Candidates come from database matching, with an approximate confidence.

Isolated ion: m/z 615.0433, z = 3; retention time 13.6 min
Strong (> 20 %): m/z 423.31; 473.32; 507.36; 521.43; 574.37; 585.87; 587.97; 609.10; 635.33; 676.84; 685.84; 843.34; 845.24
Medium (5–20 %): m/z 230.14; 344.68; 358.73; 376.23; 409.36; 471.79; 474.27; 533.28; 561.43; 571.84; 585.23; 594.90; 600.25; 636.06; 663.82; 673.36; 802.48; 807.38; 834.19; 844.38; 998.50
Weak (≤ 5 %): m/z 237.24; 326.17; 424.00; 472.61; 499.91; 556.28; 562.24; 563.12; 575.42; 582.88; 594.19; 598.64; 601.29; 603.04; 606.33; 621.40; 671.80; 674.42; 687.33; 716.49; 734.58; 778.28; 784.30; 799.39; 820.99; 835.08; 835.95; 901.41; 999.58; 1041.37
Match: [TMT6plex]-K[TMT6plex]EEPVEVTPK[TMT6plex]
Confidence in the match: 99%
Molecular formula: C75[13C]12H146N15[15N]3O24 | Explained intensity: 62% | Bonds covered: 8 of 9 | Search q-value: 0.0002 | From protein: Surfeit locus protein 6 (Surf6, P70279) | Location: 172-181 | Precursor neutral mass: 1842.108 Da | Order not fixed by the main ion series: K1-E2
Peaks accounted for: 358.73 = b2++; 376.23 = y1+; 423.31 = b3++; 471.79 = b4++; 473.32 = y2+; 474.27 = y2+ M+1; 499.91 = y7++; 521.43 = b5++; 574.37 = y3+; 575.42 = y3+ M+1; 585.87 = b6++; 609.10 = p-H2O+++; 635.33 = b7++; 673.36 = y4+; 674.42 = y4+ M+1; 676.84 = b8-H2O++; 685.84 = b8++; 716.49 = b2+; 734.58 = b9++; 802.48 = y5+; 998.50 = y7+; 999.58 = y7+ M+1

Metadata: The sample derives from Mus musculus. Sample details: material: liver; strain: Collaborative Cross inbred strains (mixed); mixed: 10 Collaborative Cross mice of both sexes plus pooled reference channel. Enzyme used for proteolysis: trypsin. Run on Orbitrap Fusion Lumos, fragmented with CID. Fragment m/z values are accurate only to about 0.5.